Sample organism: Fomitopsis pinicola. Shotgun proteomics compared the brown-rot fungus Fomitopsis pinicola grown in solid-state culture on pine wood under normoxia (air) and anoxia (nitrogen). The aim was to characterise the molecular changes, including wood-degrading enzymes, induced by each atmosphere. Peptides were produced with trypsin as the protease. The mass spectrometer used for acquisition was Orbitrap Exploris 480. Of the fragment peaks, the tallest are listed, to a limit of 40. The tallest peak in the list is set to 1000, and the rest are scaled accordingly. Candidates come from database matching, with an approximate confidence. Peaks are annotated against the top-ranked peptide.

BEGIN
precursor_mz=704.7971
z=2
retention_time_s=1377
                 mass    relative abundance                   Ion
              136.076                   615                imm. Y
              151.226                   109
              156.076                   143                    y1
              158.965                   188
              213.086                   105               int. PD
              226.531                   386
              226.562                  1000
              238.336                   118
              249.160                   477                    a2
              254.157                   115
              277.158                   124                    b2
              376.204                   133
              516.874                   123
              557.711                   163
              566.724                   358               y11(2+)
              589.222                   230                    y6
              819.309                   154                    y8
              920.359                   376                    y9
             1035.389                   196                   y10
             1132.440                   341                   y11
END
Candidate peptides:
* LYPDTTESSSDGH 0.99
Molecular formula: C58H85N15O26
Calculated monoisotopic mass: 1407.5790 Da
Matched intensity: 57%
Source protein: D-lactate dehydrogenase (cytochrome) (FOMPIDRAFT_134292, S8ESF5)
Residues: 525-537
Observed mass: 1407.580 Da